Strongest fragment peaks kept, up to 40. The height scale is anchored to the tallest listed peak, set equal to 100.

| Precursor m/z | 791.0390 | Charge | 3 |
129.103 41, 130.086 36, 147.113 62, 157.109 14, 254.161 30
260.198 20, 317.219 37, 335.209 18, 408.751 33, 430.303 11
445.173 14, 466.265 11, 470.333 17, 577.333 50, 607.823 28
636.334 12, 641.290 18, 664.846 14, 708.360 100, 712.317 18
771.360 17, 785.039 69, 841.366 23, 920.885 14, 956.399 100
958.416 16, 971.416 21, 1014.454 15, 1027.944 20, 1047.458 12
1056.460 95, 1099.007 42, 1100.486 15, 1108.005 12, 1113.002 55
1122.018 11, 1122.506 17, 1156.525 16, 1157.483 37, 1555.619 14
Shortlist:
  RPEEEAEDSGGPGEDRETLGLK - almost certain
Modified residues: none
Elemental formula: C96H155N29O41
Error: +0.7 ppm
Protein match: Protein phosphatase 1 regulatory subunit 15A (PPP1R15A, O75807)
Measured neutral mass: 2370.095 Da
Order not fixed by the main ion series: A6-E7, P12-E14, R16-E17
Identified fragments: 708.360 [y14++], 956.399 [b8], 1056.460 [b20++], 785.039 [precursor-H2O+++], 147.113 [y1], 1113.002 [b21++], 1099.007 [y21-H2O++], 129.103 [y1-H2O], 317.219 [y3], 1157.483 [b11], 130.086 [y1-NH3], 408.751 [y7++], 254.161 [b2], 607.823 [y11++], 841.366 [b7], 971.416 [b18++], 260.198 [y2], 1027.944 [b19++], 641.290 [b5], 664.846 [y13++], 920.885 [b17++], 1555.619 [b15], 636.334 [y12++], 1047.458 [b20-H2O++], 1108.005 [y21++], 430.303 [y4], 466.265 [y8++]

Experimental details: The sample under study is from Homo sapiens. The proteins were cleaved with trypsin. For these spectra the fragmentation method was HCD.